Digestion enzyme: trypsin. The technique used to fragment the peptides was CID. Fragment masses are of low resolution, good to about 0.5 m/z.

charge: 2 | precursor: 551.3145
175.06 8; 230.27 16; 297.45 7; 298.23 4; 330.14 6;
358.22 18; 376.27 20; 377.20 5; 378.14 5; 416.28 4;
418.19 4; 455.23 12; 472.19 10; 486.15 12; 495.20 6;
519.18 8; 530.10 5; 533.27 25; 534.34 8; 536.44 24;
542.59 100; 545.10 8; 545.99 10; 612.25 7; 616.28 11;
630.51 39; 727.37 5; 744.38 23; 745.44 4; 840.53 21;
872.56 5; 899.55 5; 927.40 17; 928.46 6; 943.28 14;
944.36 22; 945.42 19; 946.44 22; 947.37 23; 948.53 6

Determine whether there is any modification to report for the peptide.
Yes. The peptide carries the following: a TMT 6/10/11-plex tag on the N-terminus.

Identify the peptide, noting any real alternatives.
[+229.1629]-QQGSPLSR, 95%

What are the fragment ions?
mz,ion
175.06,y1+
330.14,a1+
358.22,b1+
455.23,y4-NH3+
472.19,y4+
486.15,b2+
542.59,prec-H2O++
612.25,b4-H2O+
616.28,y6+
630.51,b4+
727.37,b5+
744.38,y7+
745.44,y7+ isotope
840.53,b6+
899.55,a7+
927.40,b7+
928.46,b7+ isotope

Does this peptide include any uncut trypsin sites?
The peptide contains none.

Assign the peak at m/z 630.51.
The peak at m/z 630.51 is assigned to b4+, which represents the first 4 residues (QQGS), charge 1+.

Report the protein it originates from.
ARF GTPase-activating protein GIT2 (Git2, Q9JLQ2, Mus musculus), residues 356 to 363.

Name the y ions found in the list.
y1, y4, y6 and y7.